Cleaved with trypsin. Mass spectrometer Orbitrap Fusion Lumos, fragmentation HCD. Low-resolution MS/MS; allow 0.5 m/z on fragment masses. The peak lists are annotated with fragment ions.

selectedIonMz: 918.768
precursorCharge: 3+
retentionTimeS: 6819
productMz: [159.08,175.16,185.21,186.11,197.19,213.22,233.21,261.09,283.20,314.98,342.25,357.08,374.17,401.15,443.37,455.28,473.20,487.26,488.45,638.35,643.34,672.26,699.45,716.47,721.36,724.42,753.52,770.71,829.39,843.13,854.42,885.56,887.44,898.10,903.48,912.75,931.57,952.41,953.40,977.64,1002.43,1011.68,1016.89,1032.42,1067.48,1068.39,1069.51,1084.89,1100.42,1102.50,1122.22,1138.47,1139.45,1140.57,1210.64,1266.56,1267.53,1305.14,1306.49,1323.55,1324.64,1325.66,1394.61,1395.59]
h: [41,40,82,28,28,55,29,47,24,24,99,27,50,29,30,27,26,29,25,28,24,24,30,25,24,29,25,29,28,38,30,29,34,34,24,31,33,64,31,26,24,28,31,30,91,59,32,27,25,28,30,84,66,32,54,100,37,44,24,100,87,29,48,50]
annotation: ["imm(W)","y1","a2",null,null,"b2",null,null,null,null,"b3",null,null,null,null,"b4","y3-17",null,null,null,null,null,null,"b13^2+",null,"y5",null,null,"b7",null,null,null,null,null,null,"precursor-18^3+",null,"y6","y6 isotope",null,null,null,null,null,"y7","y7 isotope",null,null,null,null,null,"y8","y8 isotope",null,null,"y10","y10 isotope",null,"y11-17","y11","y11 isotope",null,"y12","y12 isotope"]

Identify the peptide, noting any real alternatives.
VIEINPYLLGTM[+15.9949]AGGAADC[+125.0477]SFWER (99%)

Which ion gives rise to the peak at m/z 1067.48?
The ion at m/z 1067.48 is y7, corresponding to the last 7 residues (DCSFWER), charge 1+.

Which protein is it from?
Proteasome subunit beta type-5 (PSMB5, P28074, Homo sapiens), residues 93 to 116 (shared; other genes: 1).

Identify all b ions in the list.
b2, b3, b4, b7 and b13.